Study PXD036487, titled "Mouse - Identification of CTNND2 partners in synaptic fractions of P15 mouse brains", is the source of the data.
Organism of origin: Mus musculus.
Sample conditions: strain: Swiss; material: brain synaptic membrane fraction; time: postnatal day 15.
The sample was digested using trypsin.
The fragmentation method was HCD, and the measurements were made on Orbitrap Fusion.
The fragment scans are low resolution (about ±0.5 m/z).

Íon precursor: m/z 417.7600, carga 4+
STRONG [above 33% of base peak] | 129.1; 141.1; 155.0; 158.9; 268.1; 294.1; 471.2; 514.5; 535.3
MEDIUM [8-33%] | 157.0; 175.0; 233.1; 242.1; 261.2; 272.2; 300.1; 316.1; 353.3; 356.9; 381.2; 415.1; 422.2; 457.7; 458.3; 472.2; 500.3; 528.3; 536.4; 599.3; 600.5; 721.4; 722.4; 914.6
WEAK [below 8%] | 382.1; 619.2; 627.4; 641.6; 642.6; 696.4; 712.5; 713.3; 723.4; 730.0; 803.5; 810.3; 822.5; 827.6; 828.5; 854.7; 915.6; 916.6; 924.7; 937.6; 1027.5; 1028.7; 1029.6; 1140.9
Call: IFPGLILSDIKPAKR (0.99)
Mods: none; Formula: C79H134N20O19; Monoisotopic mass: 1667.0134 Da; Mass error: -1.5 ppm; Matched intensity: 48%; Cleavages seen: 10 of 14; Taxon: Mus musculus
Marked peaks: y1-H2O 157.0, y1 175.0, a2 233.1, b2 261.2, y6^2 356.9, y10^3 381.2, b4 415.1, y8^2 457.7, y4 471.2, y4+i 472.2, a5 500.3, y9^2 514.5, b5 528.3, b10^2 535.3, y5 or b11^2 599.3, y11^2 627.4, b6 641.6, y6 712.5, y6+i 713.3, y7 827.6, y8 914.6, y8+i 915.6, y9 1027.5